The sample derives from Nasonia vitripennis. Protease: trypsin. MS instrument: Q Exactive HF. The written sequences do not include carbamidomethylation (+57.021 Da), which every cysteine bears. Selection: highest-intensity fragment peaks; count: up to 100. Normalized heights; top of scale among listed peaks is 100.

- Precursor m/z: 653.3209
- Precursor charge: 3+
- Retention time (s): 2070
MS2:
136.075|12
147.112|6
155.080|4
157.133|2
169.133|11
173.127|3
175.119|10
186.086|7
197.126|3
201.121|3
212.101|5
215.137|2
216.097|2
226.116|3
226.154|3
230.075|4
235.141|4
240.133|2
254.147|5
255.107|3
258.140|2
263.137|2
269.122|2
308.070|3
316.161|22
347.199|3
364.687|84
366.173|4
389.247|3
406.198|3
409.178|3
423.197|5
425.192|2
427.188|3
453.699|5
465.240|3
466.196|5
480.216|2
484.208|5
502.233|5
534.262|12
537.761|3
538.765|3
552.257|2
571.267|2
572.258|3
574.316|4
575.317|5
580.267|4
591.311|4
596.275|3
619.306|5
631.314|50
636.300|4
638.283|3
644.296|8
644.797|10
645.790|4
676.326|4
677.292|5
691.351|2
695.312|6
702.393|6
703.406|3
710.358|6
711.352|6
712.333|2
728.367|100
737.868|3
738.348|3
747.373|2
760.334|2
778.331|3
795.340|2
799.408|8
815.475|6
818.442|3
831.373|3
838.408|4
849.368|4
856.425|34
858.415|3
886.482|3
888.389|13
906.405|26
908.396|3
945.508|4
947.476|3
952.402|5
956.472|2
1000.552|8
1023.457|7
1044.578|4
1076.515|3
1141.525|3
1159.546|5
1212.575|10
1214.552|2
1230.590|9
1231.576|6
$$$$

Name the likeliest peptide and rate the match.
1. GASGPGGPGGPGGPVGAPPGAGSSR - 0.99

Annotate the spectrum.
  155.080 int. GP
  169.133 int. PV-CO
  175.119 y1
  186.086 int. GAG
  197.126 int. PV
  212.101 int. GPG
  216.097 b3
  226.116 int. GAP
  255.107 b4-H2O
  269.122 int. GPGG
  316.161 y7++
  364.687 y8++
  406.198 y4
  409.178 b6-H2O
  423.197 int. PGGPGG
  427.188 b6
  484.208 b7
  534.262 y6
  631.314 y7
  638.283 b9
  677.292 b10-H2O
  695.312 b10
  710.358 y8-H2O
  728.367 y8
  737.868 y18++
  799.408 y9
  831.373 b12-H2O
  838.408 y10-H2O
  856.425 y10
  888.389 b13-H2O
  906.405 b13
  1141.525 b16-H2O
  1159.546 b16
  1212.575 b17-H2O
  1230.590 b17

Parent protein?
Eukaryotic translation initiation factor 4H (100114300, A0A7M7HDG2), residues 198 to 222.

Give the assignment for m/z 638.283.
m/z 638.283 is due to b9, that is, the first 9 residues (GASGPGGPG), charge 1+.

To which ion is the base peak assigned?
m/z 728.367, ion y8, the last 8 residues (PPGAGSSR), charge 1+.

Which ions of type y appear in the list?
y1, y4, y6, y7, y8, y9, y10 and y18.